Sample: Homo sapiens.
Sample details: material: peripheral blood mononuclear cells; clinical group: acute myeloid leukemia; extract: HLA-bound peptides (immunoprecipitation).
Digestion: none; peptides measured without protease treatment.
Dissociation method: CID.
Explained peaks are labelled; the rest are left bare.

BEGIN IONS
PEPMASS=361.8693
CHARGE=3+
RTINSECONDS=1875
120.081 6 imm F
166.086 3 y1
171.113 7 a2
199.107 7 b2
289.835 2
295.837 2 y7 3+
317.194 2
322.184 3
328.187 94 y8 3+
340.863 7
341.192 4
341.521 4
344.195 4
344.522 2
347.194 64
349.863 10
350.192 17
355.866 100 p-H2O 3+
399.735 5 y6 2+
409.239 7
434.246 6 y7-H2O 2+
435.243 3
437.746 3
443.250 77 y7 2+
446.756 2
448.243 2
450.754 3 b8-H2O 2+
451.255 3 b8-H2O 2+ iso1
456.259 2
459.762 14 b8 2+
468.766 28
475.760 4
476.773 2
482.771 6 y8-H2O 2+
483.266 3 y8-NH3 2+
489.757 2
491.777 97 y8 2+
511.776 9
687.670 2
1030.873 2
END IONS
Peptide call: TPSGKRYKF [0.98]
Chemical formula: C50H78N14O13
Precursor mass error: -1.1 ppm
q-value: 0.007
Neutral mass: 1082.586 Da